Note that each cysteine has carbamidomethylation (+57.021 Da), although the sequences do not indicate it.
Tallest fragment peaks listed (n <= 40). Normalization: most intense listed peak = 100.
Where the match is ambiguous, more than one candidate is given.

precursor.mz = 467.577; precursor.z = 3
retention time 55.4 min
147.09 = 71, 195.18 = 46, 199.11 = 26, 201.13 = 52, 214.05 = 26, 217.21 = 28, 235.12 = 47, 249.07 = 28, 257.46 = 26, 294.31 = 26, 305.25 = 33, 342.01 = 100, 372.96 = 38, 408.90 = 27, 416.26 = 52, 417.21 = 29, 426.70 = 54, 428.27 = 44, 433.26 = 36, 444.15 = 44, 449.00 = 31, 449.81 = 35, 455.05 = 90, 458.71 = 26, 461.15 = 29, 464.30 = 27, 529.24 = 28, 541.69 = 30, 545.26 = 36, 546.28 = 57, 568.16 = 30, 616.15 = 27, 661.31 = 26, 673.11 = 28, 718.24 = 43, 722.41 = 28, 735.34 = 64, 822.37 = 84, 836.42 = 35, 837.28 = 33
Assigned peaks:
147.09  y1
195.18  b2
217.21  y4 2+
305.25  y3
342.01  b3 or b6 2+
428.27  b8 2+
433.26  y4
455.05  b4
529.24  y5-NH3
546.28  y5
568.16  b5
661.31  y6
718.24  y7
722.41  b7-H2O
Suggested sequence: GHFLIDGDLQSAK [99%]
Theoretical neutral mass: 1399.7096 Da | Bond coverage: 9 of 12 | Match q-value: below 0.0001 | From protein: CRISPR-associated endonuclease Cas9 (cas9, D6GRK4) | Protein positions: 156-168 | Taxon: Filifactor alocis | Order taken from the database: G1-H2, F3-L4, S11-A12

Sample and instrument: Taxon: Filifactor alocis. The sample: material: cells; medium: fastidious anaerobe agar; time: 3 days; extract: tryptic digest (PreOmics iST). Proteins were digested with trypsin. Fragmentation: HCD; instrument: Orbitrap Fusion. Fragment masses are of low resolution, good to about 0.5 m/z.